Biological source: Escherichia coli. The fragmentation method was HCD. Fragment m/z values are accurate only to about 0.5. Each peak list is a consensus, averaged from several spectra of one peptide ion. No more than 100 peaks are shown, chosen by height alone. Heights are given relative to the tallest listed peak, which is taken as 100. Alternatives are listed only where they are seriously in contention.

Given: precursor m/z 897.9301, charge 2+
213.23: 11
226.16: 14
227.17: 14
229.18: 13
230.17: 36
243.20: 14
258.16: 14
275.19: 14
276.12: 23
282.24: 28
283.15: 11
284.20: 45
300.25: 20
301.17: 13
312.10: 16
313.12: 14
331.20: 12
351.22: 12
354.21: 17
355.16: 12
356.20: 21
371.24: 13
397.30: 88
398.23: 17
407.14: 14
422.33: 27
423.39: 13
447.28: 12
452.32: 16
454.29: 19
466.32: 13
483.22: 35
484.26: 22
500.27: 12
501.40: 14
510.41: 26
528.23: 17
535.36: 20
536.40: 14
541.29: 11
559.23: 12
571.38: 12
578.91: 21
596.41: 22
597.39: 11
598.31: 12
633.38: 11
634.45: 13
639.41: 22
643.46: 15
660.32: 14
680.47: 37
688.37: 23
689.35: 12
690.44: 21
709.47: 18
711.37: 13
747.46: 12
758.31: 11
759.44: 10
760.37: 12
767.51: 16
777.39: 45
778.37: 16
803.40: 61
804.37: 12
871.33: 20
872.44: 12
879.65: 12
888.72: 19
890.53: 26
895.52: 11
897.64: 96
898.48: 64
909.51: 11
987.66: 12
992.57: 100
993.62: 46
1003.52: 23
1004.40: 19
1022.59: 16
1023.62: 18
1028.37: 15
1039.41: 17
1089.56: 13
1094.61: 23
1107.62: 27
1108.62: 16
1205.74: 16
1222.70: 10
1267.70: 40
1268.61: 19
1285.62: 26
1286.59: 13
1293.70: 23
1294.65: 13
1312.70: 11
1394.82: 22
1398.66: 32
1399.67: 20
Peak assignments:
- 282.24: b3
- 397.30: y3 or b4
- 500.27: a5
- 510.41: y4
- 528.23: b5
- 634.45: y10^2+
- 639.41: y5
- 660.32: a6
- 688.37: b6
- 689.35: b6 M+1
- 767.51: y6
- 803.40: b7
- 804.37: b7 M+1
- 895.52: y7
- 992.57: y8
- 993.62: y8 M+1
- 1107.62: y9
- 1108.62: y9 M+1
- 1267.70: y10
- 1268.61: y10 M+1
- 1285.62: b11
- 1286.59: b11 M+1
- 1398.66: y11
- 1399.67: y11 M+1
Peptide candidates:
* PALDMC[+57.0215]DPQQEIL[+6.0201]MK - 99%
Molecular formula: C69[13C]6H125N19O25S3; Share of listed intensity explained: 33%; Backbone bonds with an ion: 9 of 14; Species: Escherichia coli